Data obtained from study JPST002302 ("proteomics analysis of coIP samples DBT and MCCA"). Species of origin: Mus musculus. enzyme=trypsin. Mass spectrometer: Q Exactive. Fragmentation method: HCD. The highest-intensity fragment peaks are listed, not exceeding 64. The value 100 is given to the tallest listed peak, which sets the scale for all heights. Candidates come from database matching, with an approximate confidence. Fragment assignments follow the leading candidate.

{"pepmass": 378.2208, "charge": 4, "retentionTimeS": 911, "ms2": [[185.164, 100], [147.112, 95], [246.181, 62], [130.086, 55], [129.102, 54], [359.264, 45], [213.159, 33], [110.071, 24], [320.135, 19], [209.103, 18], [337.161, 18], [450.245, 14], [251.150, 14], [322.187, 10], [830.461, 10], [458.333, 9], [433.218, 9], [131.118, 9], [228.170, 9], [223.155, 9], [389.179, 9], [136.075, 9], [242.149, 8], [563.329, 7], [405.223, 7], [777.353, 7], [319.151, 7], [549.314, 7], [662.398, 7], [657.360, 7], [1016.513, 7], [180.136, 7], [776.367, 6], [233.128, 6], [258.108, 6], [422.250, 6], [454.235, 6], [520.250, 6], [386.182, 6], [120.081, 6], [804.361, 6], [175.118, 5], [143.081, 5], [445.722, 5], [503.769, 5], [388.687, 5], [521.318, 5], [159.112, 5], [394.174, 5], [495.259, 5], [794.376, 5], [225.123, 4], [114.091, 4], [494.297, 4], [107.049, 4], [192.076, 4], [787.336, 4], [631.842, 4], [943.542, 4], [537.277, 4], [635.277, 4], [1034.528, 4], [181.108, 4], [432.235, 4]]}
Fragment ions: [(110.071, "immonium H"), (129.102, "y1-H2O"), (130.086, "y1-NH3"), (147.112, "y1"), (180.136, "y3++"), (181.108, "int. AH-CO"), (185.164, "a2"), (209.103, "int. AH"), (213.159, "b2"), (223.155, "int. HI-CO"), (228.170, "y2-H2O"), (242.149, "int. LQ"), (246.181, "y2"), (251.150, "int. HI"), (322.187, "int. AHI"), (337.161, "int. QAH"), (359.264, "y3"), (450.245, "int. LQAH"), (458.333, "y4"), (521.318, "a5"), (549.314, "b5"), (662.398, "b6"), (830.461, "y8-H2O"), (943.542, "y9-H2O"), (1034.528, "b10-H2O")]
Peptide matches: {"VLQAHISDTSVIVK": 0.99}
Formula: C67H116N18O21 | Monoisotopic mass: 1508.8562 Da | Error: -1.4 ppm | Matched intensity: 73% | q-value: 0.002 | Measured neutral mass: 1508.854 Da